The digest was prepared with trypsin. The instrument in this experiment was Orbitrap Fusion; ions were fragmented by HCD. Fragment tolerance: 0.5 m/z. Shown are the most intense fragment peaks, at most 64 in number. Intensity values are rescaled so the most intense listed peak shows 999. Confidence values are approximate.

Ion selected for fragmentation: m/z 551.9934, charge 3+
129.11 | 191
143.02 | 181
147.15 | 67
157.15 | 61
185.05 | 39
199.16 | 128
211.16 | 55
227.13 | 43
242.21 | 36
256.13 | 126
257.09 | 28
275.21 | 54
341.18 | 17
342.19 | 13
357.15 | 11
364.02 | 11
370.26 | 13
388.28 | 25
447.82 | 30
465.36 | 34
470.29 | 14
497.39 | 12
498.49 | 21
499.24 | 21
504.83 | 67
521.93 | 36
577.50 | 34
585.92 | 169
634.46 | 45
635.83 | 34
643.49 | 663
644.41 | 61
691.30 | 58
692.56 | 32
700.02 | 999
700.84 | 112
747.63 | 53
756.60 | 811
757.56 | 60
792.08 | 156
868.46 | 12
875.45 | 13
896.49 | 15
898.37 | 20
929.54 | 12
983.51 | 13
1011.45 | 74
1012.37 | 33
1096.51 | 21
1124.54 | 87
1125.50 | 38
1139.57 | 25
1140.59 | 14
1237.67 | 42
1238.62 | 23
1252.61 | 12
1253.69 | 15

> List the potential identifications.
AALLDQIREGAQLKK - 0.99

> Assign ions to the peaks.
{"147.15": "y1", "275.21": "y2", "388.28": "y3", "929.54": "y8", "465.36": "y8^2", "521.93": "y9^2", "585.92": "y10^2", "643.49": "y11^2", "700.02": "y12^2", "756.60": "y13^2", "792.08": "y14^2", "143.02": "b2", "256.13": "b3", "129.11": "y1-H2O", "747.63": "y13-H2O^2"}